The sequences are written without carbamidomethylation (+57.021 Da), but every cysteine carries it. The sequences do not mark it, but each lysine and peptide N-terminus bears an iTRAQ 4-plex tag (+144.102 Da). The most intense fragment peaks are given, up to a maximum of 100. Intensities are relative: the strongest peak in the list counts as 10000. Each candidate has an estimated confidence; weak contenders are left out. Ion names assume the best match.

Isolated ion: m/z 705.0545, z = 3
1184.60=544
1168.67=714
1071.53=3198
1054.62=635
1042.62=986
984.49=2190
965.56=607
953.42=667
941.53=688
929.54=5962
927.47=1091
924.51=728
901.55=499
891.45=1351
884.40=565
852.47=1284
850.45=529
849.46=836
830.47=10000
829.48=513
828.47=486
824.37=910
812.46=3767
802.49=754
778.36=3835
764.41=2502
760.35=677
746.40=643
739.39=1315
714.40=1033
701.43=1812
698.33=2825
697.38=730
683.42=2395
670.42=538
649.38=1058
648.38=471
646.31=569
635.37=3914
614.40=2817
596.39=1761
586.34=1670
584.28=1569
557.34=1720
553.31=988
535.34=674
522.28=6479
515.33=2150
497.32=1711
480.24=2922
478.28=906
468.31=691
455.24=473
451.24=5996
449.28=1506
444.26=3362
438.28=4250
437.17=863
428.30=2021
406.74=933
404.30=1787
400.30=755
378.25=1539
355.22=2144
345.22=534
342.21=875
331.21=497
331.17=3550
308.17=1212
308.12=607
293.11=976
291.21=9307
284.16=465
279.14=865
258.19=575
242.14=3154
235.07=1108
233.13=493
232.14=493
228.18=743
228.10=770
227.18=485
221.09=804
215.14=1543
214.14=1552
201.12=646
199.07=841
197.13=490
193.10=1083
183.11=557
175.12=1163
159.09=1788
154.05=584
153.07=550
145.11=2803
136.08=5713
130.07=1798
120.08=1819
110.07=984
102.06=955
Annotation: b7 830.47; y1 291.21; y3 522.28; y2 451.24; b8 929.54; imm Y 136.08; y4 635.37; b7-H2O 812.46; y8 1071.53; b5 614.40; whole tag 145.11; y5 764.41; b6-H2O 683.42; y7 984.49; b4 515.33; b3 428.30; b6 701.43; b5-H2O 596.39; b4-H2O 497.32; y15-NH3(2+) 891.45; y6 927.47; internal-GY-CO 193.10; b9 1042.62; internal-YE 293.11; imm E 102.06; internal-SGYE 437.17; internal-GY 221.09; a3 400.30; b11-H2O 1168.67; internal-LS 201.12; y5-H2O 746.40; internal-SGY 308.12; b1 258.19; internal-LS-H2O 183.11; y9 1184.60; a8 901.55
ID: IGLSVSEVISGYEIACK, probability 0.99
Modifications: only the fixed ones
Monoisotopic mass: 2112.1380 Da
Mass error: +1.7 ppm
Matched intensity: 54%
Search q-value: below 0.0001
Order taken from the database: G2-L3

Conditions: The biological material was derived from Mus musculus. Experimental condition: material: sperm; itraq mix: Cmtm4 knockout and wild type. enzyme=trypsin. Run on Q Exactive.